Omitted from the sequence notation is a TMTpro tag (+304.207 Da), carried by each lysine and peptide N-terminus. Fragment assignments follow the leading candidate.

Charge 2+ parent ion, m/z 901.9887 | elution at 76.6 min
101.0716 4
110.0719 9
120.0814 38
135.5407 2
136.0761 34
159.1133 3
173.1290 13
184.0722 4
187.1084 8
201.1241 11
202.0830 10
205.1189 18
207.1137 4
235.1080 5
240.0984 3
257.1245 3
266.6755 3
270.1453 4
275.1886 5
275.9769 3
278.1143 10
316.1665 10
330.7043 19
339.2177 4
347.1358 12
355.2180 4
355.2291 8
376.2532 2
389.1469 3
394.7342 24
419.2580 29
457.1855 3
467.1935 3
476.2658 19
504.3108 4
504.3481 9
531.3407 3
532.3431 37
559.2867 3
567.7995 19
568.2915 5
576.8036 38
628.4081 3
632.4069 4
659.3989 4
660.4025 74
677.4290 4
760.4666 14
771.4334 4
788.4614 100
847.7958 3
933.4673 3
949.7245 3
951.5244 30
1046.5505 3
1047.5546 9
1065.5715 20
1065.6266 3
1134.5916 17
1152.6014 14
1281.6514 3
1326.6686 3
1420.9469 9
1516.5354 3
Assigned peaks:
  205.1189 y2 +SV
  419.2580 b1 +N
  532.3431 b2 +I
  660.4025 b3 +Q
  788.4614 b4 +Q
  951.5244 b5 +Y
  1065.5715 b6 +N
  1152.6014 b7 +S
  187.1084 y2-18
  771.4334 b4-17
  1047.5546 b6-18
  1134.5916 b7-18
  1281.6514 b8-18
  504.3481 a2
  632.4069 a3
  760.4666 a4
  173.1290 int(SL-28)
  184.0722 int(NS-18)
  201.1241 int(SL)
  202.0830 int(NS)
  207.1137 int(SF-28)
  235.1080 int(SF)
  257.1245 int(QQ)
  278.1143 int(YN)
  101.0716 imm Q
  120.0814 imm F
  136.0761 imm Y
Peptide matches:
1. NIQQYNSFVSLSV, confident
Modified residues: only the fixed ones; Molecular formula: C75[13C]7H128N18[15N]2O25; Share of listed intensity explained: 68%; Bonds covered: 8 of 12; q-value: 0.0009; Source protein: cAMP-dependent protein kinase type I-alpha regulatory subunit (Prkar1a, Q9DBC7); Protein's organism: Mus musculus

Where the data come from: The biological source of the sample is Mus musculus. Sample details: run type: fraction series; material: white adipose tissue; fraction: basic pH reverse phase fraction 40. Digestion: trypsin. Acquisition: HCD on Q Exactive HF.